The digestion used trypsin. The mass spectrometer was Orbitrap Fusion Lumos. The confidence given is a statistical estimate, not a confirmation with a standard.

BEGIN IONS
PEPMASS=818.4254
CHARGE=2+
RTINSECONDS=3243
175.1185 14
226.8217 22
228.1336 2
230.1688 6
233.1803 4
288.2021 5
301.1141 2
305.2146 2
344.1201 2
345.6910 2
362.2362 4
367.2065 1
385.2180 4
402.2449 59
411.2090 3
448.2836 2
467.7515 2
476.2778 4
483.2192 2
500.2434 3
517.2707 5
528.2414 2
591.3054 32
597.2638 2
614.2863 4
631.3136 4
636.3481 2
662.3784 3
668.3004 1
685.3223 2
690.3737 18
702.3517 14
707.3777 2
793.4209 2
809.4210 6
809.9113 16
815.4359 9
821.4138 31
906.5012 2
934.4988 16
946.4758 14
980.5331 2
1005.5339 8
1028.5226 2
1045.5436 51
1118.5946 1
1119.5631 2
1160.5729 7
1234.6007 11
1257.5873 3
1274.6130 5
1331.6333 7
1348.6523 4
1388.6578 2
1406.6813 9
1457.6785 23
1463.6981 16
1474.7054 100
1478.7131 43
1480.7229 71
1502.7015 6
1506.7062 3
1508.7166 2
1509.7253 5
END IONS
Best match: (tmtpro)-GNDVMIANDNLR
Reliability: high
PTMs: a TMTpro tag on the N-terminus
Elemental formula: C61[13C]7H115N19[15N]2O23S
Matched intensity: 52%
Backbone bonds with an ion: 11 of 11
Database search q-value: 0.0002
Measured neutral mass: 1634.836 Da
Fragment annotation: 175.1185 -> y1, 288.2021 -> y2, 402.2449 -> y3, 517.2707 -> y4, 631.3136 -> y5, 702.3517 -> y6, 815.4359 -> y7, 946.4758 -> y8, 1045.5436 -> y9, 1160.5729 -> y10, 1274.6130 -> y11, 362.2362 -> b1, 476.2778 -> b2, 591.3054 -> b3, 690.3737 -> b4, 821.4138 -> b5, 934.4988 -> b6, 1005.5339 -> b7, 1234.6007 -> b9, 1348.6523 -> b10, 385.2180 -> y3-17, 500.2434 -> y4-17, 614.2863 -> y5-17, 685.3223 -> y6-17, 1028.5226 -> y9-17, 1257.5873 -> y11-17, 448.2836 -> a2, 662.3784 -> a4, 793.4209 -> a5, 906.5012 -> a6, 809.4210 -> prec-18(2+), 809.9113 -> prec-17(2+), 228.1336 -> internal NL, 301.1141 -> internal AND, 344.1201 -> internal NDN, 305.2146 -> cleaved tag